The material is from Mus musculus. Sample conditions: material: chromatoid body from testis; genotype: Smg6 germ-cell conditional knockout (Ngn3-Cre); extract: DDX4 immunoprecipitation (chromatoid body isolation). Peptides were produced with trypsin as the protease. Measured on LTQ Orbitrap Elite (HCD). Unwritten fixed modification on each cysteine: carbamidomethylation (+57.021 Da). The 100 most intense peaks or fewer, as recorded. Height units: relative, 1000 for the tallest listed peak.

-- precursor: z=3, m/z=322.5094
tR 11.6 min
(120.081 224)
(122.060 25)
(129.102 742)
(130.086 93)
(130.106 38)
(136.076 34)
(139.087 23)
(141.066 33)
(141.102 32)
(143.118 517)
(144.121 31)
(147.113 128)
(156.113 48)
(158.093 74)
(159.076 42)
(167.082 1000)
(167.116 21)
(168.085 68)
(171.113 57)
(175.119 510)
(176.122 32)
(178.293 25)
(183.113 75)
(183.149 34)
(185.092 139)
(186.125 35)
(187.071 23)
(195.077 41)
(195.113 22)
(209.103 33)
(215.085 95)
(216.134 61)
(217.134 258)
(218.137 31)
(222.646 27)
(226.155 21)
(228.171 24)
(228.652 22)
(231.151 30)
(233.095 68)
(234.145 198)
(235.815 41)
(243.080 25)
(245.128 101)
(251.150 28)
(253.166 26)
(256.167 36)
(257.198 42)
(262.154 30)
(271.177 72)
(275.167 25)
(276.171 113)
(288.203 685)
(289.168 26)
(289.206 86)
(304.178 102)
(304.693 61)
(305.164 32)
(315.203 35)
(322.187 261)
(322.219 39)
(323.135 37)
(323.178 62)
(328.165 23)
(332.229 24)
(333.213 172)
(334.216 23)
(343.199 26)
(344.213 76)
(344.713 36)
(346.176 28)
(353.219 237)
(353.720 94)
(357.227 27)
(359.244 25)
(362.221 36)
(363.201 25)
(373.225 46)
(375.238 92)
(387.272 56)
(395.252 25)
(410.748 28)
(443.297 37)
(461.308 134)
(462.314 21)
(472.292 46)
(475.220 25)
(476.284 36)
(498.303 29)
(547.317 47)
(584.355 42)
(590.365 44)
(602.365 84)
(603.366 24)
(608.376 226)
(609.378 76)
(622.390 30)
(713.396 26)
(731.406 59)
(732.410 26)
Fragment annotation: y1 +K (147.113) | y2 +S (234.145) | y3 +V (333.213) | y4 +K (461.308) | y5 +F (608.376) | y5^2 (304.693) | y6^2 +P (353.219) | y6^3 (235.815) | y1-H2O (129.102) | y1-NH3 (130.086) | y2-H2O (216.134) | y3-H2O (315.203) | y4-H2O (443.297) | y4-NH3^2 (222.646) | y5-H2O (590.365) | y6-H2O^2 (344.213) | b2-H2O (243.080) | a2 (233.095) | internal-PFK (373.225) | internal-FKV (375.238) | internal-PFKV (472.292) | imm F (120.081) | y1-H2O 13C (130.106) | y3 13C (334.216) | y6-H2O^2 13C (344.713) | y6^2 13C (353.720) | y4 13C (462.314) | y5 13C (609.378)
Match: EMPFKVSK
Estimated probability: 99%
Mods: none
Calculated mass: 964.5052 Da
Error: +1.2 ppm
Explained intensity: 34%
Cleavages seen: 6 of 7
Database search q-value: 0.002
Precursor neutral mass: 964.506 Da
Residues whose order the peaks leave open: E1-M2